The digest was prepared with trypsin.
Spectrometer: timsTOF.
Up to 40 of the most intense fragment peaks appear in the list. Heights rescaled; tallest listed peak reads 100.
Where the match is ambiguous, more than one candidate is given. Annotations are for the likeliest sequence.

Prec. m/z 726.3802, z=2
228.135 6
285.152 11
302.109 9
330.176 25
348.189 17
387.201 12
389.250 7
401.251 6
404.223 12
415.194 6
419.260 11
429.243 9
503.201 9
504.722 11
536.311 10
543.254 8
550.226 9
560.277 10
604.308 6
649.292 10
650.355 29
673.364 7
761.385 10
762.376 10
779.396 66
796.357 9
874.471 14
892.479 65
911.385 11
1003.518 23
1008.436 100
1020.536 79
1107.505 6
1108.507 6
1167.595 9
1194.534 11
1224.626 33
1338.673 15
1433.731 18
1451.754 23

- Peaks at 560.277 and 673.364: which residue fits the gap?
  Delta = 113.087; match: leucine or isoleucine (L/I) (residue mass 113.084).

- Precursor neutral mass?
  1450.746 Da, where the mass equals 2 times (m/z − 1.00728).

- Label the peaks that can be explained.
  389.250 → y3
536.311 → y4
650.355 → y5
779.396 → y6
892.479 → y7
1020.536 → y8
1167.595 → y9
1224.626 → y10
1338.673 → y11
228.135 → b2
285.152 → b3
560.277 → b5
673.364 → b6
761.385 → y6-18
762.376 → y6-17
874.471 → y7-18
1003.518 → y8-17
604.308 → y10-17(2+)
415.194 → b4-17
543.254 → b5-17
1451.754 → precursor

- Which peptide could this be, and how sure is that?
  * LNGFQLENFTLR [99%]

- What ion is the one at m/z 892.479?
  What appears at m/z 892.479 is y7, namely the last 7 residues (LENFTLR), charge 1+.